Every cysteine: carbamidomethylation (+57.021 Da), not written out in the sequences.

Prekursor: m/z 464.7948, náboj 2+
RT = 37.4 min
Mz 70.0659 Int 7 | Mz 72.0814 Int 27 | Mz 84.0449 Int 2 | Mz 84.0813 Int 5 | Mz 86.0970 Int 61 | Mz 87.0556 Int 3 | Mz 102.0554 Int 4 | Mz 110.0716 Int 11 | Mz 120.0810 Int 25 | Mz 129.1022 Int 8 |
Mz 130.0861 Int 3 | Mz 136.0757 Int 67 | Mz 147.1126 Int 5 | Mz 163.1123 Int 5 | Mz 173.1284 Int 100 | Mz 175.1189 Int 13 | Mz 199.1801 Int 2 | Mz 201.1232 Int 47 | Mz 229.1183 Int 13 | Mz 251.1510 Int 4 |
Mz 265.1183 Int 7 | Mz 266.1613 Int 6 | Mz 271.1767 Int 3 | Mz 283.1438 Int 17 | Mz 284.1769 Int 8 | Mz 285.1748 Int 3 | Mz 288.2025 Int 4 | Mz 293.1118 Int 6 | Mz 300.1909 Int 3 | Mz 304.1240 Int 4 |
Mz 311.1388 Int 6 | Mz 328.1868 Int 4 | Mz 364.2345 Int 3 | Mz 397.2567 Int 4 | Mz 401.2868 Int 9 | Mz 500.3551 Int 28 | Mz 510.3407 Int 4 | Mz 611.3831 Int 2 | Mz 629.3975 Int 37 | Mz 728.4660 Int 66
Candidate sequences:
1) SIVEVILR | 99%
Modifications: none | Calculated monoisotopic mass: 927.5753 Da | Cleavages seen: 6 of 7 | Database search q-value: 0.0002 | Protein match: Uncharacterized protein (PMEA_00034785, A0AAU9W7U9) | Residues the ladder does not order: S1-I2
Ion assignments: imm. V = 72.08, imm. E-H2O = 84.04, imm. L/I = 86.10, imm. E = 102.06, a2 = 173.13, y1 = 175.12, b2 = 201.12, internal-VE = 229.12, y2-NH3 = 271.18, y2 = 288.20, b3 = 300.19, internal-VEV = 328.19, y3 = 401.29, y4 = 500.36, y5-H2O = 611.38, y5 = 629.40, y6 = 728.47

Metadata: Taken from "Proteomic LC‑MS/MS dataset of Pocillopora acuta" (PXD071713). The biological material was derived from Pocillopora acuta. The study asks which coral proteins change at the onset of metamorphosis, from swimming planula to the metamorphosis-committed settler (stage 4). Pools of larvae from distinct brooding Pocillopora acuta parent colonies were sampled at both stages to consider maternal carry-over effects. Experimental condition: material: whole larvae (pool of 10); time: stage 4 settler. Cleaved with trypsin. Instrument = Q Exactive HF; fragmentation = HCD.